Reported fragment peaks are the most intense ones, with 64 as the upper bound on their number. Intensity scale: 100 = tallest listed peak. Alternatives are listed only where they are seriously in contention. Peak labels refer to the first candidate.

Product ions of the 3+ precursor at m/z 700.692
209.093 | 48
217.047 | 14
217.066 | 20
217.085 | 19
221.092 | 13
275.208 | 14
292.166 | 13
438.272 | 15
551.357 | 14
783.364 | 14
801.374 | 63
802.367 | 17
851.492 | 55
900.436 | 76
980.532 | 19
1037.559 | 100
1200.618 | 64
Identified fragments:
- int YG, 221.092
- y2, 275.208
- int YK, 292.166
- y3, 438.272
- y4, 551.357
- b8-H2O, 783.364
- b8, 801.374
- y8, 851.492
- b9, 900.436
- y9, 980.532
- y10, 1037.559
- y11, 1200.618
Proposed peptide: NKSEDGLGVYGEGSGVIYKK 90%
Formula: C92H146N24O32
Theoretical neutral mass: 2099.0535 Da
Cleavages seen: 8 of 19
Protein match: Trypsin-like peptidase domain-containing protein (IGS65_007600, A0AAX1K1I7)
Protein positions: 96-115
Residues the ladder does not order: N1-G8, G13-V16

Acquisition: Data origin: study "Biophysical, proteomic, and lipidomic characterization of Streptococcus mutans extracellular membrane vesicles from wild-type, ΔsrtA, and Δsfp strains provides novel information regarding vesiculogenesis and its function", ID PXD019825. Sample origin: Streptococcus mutans serotype C. Sample conditions: material: cytoplasmic membrane; medium: Terleckyj defined medium; genotype: sfp deletion. The peptides come from proteins digested with trypsin. Tandem mass spectra were obtained on Q Exactive HF.